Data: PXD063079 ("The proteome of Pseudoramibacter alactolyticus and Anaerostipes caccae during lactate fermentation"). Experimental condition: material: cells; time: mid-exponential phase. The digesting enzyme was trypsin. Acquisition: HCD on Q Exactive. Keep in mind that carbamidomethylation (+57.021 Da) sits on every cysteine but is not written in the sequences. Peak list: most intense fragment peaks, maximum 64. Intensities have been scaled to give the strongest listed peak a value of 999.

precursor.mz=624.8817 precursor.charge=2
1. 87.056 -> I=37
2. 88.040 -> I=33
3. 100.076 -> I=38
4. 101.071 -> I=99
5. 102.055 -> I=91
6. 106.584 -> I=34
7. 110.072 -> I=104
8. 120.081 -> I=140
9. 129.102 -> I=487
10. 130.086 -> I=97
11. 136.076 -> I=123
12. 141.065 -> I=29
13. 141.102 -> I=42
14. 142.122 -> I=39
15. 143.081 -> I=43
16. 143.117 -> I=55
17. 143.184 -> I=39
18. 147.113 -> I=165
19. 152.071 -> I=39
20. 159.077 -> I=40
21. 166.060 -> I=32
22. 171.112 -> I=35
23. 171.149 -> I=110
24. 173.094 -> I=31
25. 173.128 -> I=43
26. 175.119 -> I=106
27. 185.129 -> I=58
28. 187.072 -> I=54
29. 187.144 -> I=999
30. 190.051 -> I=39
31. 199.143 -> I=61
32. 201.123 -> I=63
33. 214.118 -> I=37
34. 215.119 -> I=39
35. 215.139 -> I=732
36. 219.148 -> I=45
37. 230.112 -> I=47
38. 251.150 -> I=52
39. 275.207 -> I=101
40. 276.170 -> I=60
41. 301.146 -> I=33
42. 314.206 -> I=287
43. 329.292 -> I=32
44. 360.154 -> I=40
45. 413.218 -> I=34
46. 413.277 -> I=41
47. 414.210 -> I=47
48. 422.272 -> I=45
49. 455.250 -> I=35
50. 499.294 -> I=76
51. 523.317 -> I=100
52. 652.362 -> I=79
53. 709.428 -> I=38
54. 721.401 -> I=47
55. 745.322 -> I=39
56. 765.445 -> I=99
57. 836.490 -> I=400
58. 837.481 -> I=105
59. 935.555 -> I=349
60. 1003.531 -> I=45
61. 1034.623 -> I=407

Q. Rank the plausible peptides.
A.
1. TIVVAIETFKK, very strong, 99%

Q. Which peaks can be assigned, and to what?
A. a2 at 187.14 | b2 at 215.14 | y1-H2O at 129.10 | y9 at 1034.62 | y7 at 836.49 | y8 at 935.56 | b3 at 314.21 | y1 at 147.11 | immonium F at 120.08 | int VV-CO at 171.15 | y2 at 275.21 | y4 at 523.32 | y6 at 765.45 | y1-NH3 at 130.09 | immonium E at 102.06 | y5 at 652.36 | int VV at 199.14 | int FK at 276.17 | int AI at 185.13 | int VA-CO at 143.12 | y3 at 422.27 | b4 at 413.28 | int VA at 171.11